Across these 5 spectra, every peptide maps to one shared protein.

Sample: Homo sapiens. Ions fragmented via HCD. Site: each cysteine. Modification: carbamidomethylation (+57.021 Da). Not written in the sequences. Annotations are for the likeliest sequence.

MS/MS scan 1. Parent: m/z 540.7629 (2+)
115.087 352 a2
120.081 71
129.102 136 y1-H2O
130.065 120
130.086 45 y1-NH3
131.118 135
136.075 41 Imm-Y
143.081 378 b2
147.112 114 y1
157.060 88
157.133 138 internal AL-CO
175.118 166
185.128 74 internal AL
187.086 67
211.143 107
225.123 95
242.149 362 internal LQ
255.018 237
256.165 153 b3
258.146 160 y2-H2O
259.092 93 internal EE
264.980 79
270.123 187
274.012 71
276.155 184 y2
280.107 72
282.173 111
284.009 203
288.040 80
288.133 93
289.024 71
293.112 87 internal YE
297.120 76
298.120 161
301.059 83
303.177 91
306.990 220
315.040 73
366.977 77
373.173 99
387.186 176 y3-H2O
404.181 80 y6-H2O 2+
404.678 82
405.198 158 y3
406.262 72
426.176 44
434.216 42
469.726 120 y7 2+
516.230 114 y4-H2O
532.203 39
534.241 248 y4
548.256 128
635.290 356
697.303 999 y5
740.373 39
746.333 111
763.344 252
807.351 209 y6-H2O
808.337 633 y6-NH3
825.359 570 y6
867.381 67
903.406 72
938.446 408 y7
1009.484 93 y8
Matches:
- AALQYEEEK (secure)

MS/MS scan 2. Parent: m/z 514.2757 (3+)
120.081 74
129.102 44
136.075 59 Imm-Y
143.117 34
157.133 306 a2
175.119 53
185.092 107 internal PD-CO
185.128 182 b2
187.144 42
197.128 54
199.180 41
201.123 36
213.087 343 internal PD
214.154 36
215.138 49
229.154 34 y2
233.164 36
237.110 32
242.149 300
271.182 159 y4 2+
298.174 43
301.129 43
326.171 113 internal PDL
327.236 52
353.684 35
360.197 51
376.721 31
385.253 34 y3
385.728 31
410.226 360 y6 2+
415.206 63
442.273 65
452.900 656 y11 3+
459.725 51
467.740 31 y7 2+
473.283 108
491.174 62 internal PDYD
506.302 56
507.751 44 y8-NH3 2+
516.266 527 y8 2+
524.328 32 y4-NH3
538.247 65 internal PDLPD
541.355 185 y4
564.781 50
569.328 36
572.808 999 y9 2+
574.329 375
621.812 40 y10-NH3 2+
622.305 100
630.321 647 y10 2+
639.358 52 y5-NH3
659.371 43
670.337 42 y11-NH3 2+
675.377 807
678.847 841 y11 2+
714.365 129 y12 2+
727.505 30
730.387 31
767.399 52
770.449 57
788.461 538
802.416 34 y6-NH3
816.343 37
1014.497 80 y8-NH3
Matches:
- IAPDLPDYDRRPL (secure)

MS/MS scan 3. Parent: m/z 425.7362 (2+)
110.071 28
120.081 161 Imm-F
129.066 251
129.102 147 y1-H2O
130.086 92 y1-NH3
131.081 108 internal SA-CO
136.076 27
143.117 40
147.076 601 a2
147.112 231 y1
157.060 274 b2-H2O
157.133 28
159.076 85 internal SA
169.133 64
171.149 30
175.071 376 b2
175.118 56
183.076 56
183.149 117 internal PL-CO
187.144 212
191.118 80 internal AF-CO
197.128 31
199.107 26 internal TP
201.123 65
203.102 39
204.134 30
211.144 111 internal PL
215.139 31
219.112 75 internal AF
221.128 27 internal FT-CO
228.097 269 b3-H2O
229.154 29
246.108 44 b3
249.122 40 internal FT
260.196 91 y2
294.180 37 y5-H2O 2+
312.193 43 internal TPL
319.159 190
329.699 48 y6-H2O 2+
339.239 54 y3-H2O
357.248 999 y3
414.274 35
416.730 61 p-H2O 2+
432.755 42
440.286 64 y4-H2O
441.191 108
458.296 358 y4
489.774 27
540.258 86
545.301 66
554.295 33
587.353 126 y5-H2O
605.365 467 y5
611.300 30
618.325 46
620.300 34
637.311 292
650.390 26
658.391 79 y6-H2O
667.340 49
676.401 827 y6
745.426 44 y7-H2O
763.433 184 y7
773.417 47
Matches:
- SSAFTPLK (secure)

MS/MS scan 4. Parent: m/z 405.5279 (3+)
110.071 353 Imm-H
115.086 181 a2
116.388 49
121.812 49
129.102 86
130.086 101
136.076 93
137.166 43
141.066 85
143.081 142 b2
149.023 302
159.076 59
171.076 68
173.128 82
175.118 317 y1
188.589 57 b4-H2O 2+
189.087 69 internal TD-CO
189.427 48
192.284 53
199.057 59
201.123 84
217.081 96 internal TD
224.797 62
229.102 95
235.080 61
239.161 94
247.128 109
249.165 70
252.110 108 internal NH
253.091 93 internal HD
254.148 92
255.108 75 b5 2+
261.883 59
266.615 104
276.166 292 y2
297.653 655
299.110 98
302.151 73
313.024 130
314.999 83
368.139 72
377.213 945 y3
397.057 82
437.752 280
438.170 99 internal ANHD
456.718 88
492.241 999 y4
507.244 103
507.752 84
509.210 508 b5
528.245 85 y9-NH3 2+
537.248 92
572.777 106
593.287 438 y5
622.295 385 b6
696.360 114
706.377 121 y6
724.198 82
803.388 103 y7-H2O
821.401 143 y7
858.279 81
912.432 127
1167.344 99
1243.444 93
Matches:
- AANHDLTDTTR (secure)

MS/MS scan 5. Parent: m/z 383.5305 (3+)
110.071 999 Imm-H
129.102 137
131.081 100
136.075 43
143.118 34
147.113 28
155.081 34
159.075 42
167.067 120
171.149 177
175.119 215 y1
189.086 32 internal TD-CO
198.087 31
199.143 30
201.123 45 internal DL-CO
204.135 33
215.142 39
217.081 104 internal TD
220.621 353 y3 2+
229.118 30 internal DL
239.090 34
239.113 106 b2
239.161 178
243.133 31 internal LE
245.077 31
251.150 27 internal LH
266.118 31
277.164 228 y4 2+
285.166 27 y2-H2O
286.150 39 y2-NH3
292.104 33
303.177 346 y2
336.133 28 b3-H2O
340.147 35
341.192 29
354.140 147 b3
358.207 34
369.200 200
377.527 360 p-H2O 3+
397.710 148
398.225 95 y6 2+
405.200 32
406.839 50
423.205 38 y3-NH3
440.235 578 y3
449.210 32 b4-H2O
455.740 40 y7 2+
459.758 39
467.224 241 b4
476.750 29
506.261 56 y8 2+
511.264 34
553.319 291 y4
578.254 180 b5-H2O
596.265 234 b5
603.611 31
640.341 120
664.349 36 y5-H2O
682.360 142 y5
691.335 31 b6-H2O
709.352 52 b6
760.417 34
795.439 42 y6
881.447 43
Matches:
- HTDLELHQR (secure)

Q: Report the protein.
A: DISP complex protein LRCH3 (LRCH3, Q96II8).

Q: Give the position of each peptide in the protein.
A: AANHDLTDTTR (76-86), IAPDLPDYDRRPL (279-291), HTDLELHQR (463-471), AALQYEEEK (486-494), SSAFTPLK (565-572).

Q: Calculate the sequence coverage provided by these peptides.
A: Of the 777 residues in the protein, the peptides cover 50, or 6%.